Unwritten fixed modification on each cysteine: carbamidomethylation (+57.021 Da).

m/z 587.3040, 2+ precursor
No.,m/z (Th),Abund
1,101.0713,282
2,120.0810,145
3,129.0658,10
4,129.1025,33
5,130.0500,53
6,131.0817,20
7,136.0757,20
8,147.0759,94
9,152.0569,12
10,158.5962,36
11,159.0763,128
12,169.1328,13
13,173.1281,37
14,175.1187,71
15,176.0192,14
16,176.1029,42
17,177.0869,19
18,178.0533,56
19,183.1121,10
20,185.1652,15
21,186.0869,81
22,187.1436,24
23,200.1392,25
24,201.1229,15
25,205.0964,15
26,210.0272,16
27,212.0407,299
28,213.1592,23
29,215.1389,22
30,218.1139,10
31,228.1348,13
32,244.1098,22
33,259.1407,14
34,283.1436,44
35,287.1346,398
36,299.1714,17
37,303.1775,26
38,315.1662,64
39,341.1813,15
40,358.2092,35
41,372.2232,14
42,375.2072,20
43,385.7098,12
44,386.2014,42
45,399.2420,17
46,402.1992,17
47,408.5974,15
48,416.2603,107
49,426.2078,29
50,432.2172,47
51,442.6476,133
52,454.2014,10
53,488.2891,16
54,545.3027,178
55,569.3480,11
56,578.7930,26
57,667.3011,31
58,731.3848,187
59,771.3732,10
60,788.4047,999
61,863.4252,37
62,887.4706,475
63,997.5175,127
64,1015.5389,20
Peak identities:
101.0713 → imm Q
131.0817 → a2
159.0763 → b2
175.1187 → y1
186.0869 → int(GQ)
200.1392 → int(QV-CO)
228.1348 → int(QV)
244.1098 → int(GW)
259.1407 → a3
287.1346 → b3
303.1775 → y2
358.2092 → a4
386.2014 → b4
416.2603 → y3
545.3027 → y4
578.7930 → precursor-NH3^2
731.3848 → y5
771.3732 → y6-NH3
788.4047 → y6
887.4706 → y7
997.5175 → y8-H2O
1015.5389 → y8
Peptide: TGQVGWELQR
Estimated probability: 99%
Next best: -
Formula: C51H80N16O16; Calculated mass: 1172.5938 Da; Precursor error: -0.3 ppm; Backbone bonds with an ion: 8 of 9; Source protein: dTDP-4-dehydrorhamnose reductase (rfbD, P37760); Protein positions: 9-18; Protein's organism: Escherichia coli; Precursor neutral mass: 1172.593 Da; Residues whose order the peaks leave open: T1-G2

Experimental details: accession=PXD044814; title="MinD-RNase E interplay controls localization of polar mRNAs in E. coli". Biological source: Escherichia coli. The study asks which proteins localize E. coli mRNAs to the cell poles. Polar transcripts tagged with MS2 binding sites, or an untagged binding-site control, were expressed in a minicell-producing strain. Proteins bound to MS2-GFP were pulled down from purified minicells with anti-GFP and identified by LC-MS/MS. The sample: strain: chi1488 (minicell-producing); material: minicells (cell poles); extract: anti-GFP pull-down of MS2-GFP-bound RNA, on-bead tryptic digest. Enzymatic digestion was performed using trypsin. The data come from Q Exactive Plus. The software merged each recognised isotope cluster into one peak at charge 1.